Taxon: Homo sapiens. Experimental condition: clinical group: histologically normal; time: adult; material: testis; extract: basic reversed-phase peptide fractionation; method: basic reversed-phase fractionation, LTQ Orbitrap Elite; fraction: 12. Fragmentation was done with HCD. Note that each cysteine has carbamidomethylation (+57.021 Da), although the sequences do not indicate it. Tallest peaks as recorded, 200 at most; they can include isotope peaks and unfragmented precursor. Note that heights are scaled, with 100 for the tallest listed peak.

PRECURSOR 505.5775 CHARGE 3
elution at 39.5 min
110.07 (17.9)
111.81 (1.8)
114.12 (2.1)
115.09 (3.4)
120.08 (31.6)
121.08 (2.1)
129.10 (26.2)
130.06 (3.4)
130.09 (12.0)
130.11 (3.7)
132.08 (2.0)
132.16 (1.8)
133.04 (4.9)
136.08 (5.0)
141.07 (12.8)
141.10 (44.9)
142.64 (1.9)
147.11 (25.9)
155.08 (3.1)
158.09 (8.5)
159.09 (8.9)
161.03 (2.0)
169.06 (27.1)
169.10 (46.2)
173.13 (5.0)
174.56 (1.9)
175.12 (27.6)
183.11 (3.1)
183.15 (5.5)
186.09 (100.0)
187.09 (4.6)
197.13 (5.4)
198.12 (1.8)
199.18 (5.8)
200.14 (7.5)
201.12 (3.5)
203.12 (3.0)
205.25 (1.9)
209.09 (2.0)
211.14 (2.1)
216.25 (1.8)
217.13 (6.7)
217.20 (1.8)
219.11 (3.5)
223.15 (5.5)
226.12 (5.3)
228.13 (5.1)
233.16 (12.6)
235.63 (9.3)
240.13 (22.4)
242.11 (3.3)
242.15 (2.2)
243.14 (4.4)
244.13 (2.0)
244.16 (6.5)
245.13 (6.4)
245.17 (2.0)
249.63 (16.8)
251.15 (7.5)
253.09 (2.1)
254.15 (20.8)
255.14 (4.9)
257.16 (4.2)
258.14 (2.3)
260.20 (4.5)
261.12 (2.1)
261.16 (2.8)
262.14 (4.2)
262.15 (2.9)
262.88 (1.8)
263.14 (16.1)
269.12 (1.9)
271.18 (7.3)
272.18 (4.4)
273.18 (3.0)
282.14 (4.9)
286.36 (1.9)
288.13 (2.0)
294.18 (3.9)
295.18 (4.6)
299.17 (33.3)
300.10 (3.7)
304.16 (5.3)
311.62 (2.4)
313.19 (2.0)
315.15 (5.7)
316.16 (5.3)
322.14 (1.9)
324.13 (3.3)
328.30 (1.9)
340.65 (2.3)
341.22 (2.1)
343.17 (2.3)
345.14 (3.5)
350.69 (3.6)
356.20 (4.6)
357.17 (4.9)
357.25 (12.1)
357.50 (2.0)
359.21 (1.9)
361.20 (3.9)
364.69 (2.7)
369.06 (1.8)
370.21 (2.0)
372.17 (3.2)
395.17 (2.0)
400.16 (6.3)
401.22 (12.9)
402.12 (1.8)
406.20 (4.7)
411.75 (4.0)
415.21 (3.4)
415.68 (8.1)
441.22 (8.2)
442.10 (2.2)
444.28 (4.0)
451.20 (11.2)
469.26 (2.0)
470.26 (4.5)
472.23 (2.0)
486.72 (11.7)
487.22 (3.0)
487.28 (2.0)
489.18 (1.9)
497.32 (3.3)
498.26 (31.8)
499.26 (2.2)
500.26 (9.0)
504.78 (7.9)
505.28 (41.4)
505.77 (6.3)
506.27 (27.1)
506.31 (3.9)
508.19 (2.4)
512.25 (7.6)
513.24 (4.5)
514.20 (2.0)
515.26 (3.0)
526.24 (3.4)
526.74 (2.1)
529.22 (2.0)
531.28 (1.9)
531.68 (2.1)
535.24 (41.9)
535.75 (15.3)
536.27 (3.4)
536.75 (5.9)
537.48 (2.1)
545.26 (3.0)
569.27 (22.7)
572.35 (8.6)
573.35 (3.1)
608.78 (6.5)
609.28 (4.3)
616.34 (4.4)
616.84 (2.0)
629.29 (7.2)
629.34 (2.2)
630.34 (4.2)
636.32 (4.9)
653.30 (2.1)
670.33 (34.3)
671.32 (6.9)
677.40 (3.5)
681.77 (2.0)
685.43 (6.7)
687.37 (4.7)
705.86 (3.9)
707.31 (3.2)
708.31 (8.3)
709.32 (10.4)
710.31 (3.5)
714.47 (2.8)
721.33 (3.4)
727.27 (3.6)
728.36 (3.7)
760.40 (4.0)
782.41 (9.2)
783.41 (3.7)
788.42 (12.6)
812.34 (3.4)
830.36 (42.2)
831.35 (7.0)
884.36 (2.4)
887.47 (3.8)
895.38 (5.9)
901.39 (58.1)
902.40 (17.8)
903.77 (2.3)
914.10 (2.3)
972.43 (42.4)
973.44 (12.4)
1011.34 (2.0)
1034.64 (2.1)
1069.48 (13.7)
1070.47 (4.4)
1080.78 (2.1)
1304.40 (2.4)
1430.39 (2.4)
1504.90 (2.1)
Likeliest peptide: ANLFPAACTGAHER
Confidence: 99%
Close rivals: n/a
PTMs: only the fixed ones | Precursor error: +0.7 ppm | Backbone bonds with an ion: 12 of 13 | From protein: Nucleoside diphosphate kinase 3 (NME3, Q13232) | Residues: 10-23 | Organism: Homo sapiens
Peak annotations: 110.07 = Imm-H | 120.08 = Imm-F | 121.08 = Imm-F isotope | 133.04 = Imm-C(cam) | 141.10 = internal-PA-CO | 158.09 = a2 | 169.06 = b2-NH3 | 169.10 = internal-PA | 175.12 = y1 | 186.09 = b2 | 187.09 = b2 isotope | 200.14 = internal-NL-CO | 217.13 = internal-FP-CO | 228.13 = internal-NL | 233.16 = internal-LF-CO | 240.13 = internal-PAA | 245.13 = internal-FP | 261.16 = internal-LF | 271.18 = a3 | 282.14 = b3-NH3 | 299.17 = b3 | 304.16 = y2 | 316.16 = internal-FPA | 395.17 = internal-GAHE | 400.16 = internal-PAAC | 415.68 = y7²⁺ | 441.22 = y3 | 451.20 = y8²⁺ | 486.72 = y9²⁺ | 487.22 = y9²⁺ isotope | 512.25 = y4 | 526.24 = y10-H2O²⁺ | 526.74 = y10-H2O²⁺ isotope | 535.24 = y10²⁺ | 535.75 = y10²⁺ isotope | 569.27 = y5 | 608.78 = y11²⁺ | 609.28 = y11²⁺ isotope | 653.30 = y6-NH3 | 670.33 = y6 | 671.32 = y6 isotope | 812.34 = y7-H2O | 830.36 = y7 | 831.35 = y7 isotope | 884.36 = y8-NH3 | 901.39 = y8 | 902.40 = y8 isotope | 972.43 = y9 | 973.44 = y9 isotope | 1069.48 = y10